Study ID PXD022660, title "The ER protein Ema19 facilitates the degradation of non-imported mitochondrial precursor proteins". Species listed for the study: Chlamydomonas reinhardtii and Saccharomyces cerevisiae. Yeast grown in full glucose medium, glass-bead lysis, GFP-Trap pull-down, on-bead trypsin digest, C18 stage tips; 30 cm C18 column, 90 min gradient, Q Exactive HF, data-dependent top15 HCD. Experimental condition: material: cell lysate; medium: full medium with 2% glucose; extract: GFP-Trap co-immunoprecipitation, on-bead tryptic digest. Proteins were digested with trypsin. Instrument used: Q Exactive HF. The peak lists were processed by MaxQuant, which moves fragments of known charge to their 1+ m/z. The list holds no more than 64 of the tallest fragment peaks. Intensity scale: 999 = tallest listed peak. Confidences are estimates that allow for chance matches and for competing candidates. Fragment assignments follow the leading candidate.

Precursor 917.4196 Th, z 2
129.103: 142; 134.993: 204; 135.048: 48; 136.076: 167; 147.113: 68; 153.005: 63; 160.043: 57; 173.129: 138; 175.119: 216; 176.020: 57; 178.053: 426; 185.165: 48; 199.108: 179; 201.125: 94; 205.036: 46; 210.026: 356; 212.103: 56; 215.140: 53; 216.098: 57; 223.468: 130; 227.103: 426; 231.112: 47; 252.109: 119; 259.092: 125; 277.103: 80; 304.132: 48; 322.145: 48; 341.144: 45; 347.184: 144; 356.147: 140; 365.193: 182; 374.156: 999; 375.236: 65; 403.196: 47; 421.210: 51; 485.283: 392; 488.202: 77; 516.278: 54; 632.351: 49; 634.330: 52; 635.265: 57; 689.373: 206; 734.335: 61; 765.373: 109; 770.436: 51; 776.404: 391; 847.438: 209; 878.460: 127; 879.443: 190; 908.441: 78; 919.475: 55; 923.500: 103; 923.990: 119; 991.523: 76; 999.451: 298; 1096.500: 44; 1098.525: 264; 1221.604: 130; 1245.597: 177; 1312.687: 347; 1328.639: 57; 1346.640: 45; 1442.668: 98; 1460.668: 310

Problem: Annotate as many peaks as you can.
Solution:
* 136.076 = Imm-Y
* 252.109 = b2
* 259.092 = y2-18
* 277.103 = y2
* 341.144 = internal NPE
* 347.184 = b3-18
* 356.147 = y3-18
* 365.193 = b3
* 374.156 = y3
* 488.202 = y4
* 634.330 = b6
* 635.265 = internal PTASYD
* 999.451 = b9
* 1098.525 = b10
* 1245.597 = b11
* 1328.639 = b12-18
* 1346.640 = b12
* 1442.668 = b13-18
* 1460.668 = b13

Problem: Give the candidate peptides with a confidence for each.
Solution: HNIPTASYDVFTNPEE (confidence 99%)